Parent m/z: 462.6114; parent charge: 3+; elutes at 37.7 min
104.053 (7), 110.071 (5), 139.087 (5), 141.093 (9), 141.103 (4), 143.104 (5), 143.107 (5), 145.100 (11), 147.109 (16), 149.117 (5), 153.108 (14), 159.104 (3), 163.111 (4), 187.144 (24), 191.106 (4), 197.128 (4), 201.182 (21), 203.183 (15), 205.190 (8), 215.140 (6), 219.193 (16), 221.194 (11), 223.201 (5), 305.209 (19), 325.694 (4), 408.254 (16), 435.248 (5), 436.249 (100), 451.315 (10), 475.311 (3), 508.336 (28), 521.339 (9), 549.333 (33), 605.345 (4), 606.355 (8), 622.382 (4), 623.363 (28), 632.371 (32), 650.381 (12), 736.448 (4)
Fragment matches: 451.315 [y1 +K(itraq8)]; 508.336 [y2 +G]; 623.363 [y3 +D]; 736.448 [y4 +I]; 436.249 [b1 +(itraq8)-M]; 549.333 [b2 +I]; 650.381 [b3 +T]; 632.371 [b3-H2O]; 408.254 [a1]; 521.339 [a2]; 622.382 [a3]; 104.053 [imm(M)]; 305.209 [whole tag]
Ranking: {"(itraq8)-MITIDGK(itraq8)": "firm"}
PTMs: an iTRAQ 8-plex tag on the N-terminus and an iTRAQ 8-plex tag on K7 | Monoisotopic mass: 1384.8209 Da | Backbone bonds with an ion: 6 of 6 | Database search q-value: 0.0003

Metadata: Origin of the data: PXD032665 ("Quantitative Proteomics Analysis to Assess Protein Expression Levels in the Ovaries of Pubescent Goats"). Material from Capra hircus was analysed. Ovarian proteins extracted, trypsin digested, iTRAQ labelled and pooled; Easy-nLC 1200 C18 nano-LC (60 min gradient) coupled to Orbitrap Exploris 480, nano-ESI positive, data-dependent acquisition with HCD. Experimental condition: strain: Anhui white goat; material: ovary; itraq mix: prepubertal and pubertal ovaries. For digestion, trypsin was used.